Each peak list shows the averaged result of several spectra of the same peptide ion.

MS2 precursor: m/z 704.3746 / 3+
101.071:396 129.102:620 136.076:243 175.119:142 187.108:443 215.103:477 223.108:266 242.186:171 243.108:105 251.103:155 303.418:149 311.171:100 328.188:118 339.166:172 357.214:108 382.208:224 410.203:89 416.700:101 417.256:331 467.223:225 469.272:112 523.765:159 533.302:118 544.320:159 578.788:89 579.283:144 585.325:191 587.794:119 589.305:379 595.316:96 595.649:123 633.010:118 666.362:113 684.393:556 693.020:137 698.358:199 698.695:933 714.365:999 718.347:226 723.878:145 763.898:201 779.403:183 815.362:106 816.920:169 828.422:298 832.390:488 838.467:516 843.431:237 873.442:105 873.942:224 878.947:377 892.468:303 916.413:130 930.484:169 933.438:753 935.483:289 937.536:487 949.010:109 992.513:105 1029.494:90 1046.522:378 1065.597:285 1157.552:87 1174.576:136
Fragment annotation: 417.256 = y3 | 589.305 = y5 | 718.347 = y6 | 832.390 = y7 | 416.700 = y7(2+) | 933.438 = y8 | 467.223 = y8(2+) | 1046.522 = y9 | 523.765 = y9(2+) | 1174.576 = y10 | 587.794 = y10(2+) | 714.365 = y13(2+) | 763.898 = y14(2+) | 828.422 = y15(2+) | 892.468 = y16(2+) | 595.316 = y16(3+) | 949.010 = y17(2+) | 633.010 = y17(3+) | 215.103 = b2 | 328.188 = b3 | 585.325 = b5 | 684.393 = b6 | 838.467 = b8 | 937.536 = b9 | 469.272 = b9(2+) | 1065.597 = b10 | 533.302 = b10(2+) | 129.102 = y1-H2O | 815.362 = y7-NH3 | 916.413 = y8-NH3 | 1029.494 = y9-NH3 | 1157.552 = y10-NH3 | 578.788 = y10-H2O(2+) | 579.283 = y10-NH3(2+) | 187.108 = a2 | 698.695 = prec-NH3(3+) | 242.186 = internal LK | 357.214 = internal KEV | 382.208 = internal PGVQ | 101.071 = imm. Q | 595.649 = y16(3+) M+1
Peptide: DVLKEVPGVQLTNEGDNRK
Assignment confidence: near certain
Elemental formula: C89H151N27O32; Monoisotopic mass: 2110.1018 Da; Share of listed intensity explained: 75%; Bond coverage: 13 of 18; Protein: Colicin I receptor (cirA, P17315); Position in protein: 69-87; Species: Escherichia coli

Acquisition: The material is from Escherichia coli. MS2 fragmentation method: HCD.